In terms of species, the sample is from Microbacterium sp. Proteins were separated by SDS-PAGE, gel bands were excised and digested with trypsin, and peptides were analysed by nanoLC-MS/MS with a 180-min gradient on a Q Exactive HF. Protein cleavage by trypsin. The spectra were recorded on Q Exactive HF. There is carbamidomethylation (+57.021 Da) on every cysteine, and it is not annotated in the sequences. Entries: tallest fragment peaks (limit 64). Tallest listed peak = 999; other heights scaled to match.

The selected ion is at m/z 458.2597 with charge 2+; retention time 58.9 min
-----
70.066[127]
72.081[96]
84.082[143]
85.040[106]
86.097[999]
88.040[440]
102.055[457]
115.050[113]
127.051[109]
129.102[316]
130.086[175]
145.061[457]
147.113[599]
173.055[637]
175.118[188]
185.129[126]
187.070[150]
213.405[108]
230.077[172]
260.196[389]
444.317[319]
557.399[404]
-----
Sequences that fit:
* DGGELALLK | 99%
Modified residues: none
Mass error: -2.7 ppm
Share of listed intensity explained: 89%
Cleavages seen: 6 of 8
Peak assignments: 84.082 -> immonium K-NH3; 86.097 -> immonium L/I; 88.040 -> a(1)+; 102.055 -> immonium E; 115.050 -> internal GG; 129.102 -> y(1)-H2O+; 130.086 -> y(1)-NH3+; 145.061 -> a(2)+; 147.113 -> y(1)+; 173.055 -> b(2)+; 185.129 -> internal LA; 187.070 -> internal GE; 230.077 -> b(3)+; 260.196 -> y(2)+; 444.317 -> y(4)+; 557.399 -> y(5)+